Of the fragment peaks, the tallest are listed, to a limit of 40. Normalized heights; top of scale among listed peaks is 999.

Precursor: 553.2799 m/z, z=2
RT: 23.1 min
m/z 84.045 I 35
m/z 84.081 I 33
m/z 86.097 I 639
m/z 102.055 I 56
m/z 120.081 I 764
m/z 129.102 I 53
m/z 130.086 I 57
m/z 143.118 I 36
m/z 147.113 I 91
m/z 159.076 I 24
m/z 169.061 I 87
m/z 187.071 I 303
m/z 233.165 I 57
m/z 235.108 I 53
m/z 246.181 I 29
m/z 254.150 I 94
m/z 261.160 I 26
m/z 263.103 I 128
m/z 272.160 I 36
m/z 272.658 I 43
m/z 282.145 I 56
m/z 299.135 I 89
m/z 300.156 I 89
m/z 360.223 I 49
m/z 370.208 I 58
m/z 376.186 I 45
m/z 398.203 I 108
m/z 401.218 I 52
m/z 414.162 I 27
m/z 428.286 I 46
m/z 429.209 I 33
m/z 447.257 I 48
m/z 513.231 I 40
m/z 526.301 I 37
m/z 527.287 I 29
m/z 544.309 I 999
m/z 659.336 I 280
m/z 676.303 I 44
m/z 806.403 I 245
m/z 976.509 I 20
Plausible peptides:
  EGLFDPSNVK [0.99]
Modifications: none
Theoretical neutral mass: 1104.5451 Da
Precursor mass error: +0.1 ppm
Intensity explained: 93%
Measured neutral mass: 1104.545 Da
Residues whose order the peaks leave open: none
Annotation: y5 (544.31) | imm F (120.08) | imm L/I (86.10) | b2 (187.07) | y6 (659.34) | y7 (806.40) | internal FD (263.10) | internal PSNV (398.20) | y1 (147.11) | internal PSN (299.14) | b3 (300.16) | b2-H2O (169.06) | internal LF-CO (233.17) | y1-NH3 (130.09) | b3-H2O (282.15) | a1 (102.06) | internal FD-CO (235.11) | y1-H2O (129.10) | y3 (360.22) | y4 (447.26) | internal LFD (376.19) | y5^2+ (272.66) | y5-H2O (526.30) | a3 (272.16) | imm E-H2O (84.05) | b4-H2O (429.21) | imm K-NH3 (84.08) | y2 (246.18) | y5-NH3 (527.29) | internal DPSN (414.16) | internal LF (261.16) | a2 (159.08) | y9 (976.51)

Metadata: Organism of origin: Homo sapiens. Fragmentation: HCD.